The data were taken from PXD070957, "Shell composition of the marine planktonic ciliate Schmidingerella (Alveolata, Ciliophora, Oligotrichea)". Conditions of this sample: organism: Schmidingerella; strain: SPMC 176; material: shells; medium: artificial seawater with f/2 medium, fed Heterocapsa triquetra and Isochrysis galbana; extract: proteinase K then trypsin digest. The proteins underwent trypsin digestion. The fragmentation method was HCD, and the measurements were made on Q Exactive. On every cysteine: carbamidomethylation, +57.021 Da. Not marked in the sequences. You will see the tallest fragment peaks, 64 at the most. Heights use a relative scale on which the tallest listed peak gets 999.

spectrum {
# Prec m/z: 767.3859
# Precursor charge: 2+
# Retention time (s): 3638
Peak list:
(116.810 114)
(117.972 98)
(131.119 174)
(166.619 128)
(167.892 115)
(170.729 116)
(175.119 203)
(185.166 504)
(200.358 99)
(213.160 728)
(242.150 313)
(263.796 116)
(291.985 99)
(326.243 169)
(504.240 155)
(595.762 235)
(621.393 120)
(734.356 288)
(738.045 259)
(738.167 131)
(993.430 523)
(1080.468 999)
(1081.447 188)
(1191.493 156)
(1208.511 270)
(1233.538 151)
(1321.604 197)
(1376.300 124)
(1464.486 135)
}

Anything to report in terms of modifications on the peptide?
Modifications to report: none.

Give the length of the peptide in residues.
The peptide has 14 residues.

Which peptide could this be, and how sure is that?
VILQSGSDMVEAER
Estimated probability: 99%
Competing matches: -

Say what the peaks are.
{"y1": 175.119, "y4": 504.240, "y6": 734.356, "y9": 993.430, "y10": 1080.468, "y11": 1208.511, "y12": 1321.604, "b2": 213.160, "b3": 326.243, "y11-NH3": 1191.493, "y11-H2O++": 595.762, "a2": 185.166, "int(LQ)": 242.150}

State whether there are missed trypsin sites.
No missed sites.

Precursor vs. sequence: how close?
Compared with the calculated m/z (767.3825), the error amounts to +4.4 ppm.

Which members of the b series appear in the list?
b2 and b3.

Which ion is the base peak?
What appears at m/z 1080.468 is y10, namely the last 10 residues (SGSDMVEAER), charge 1+.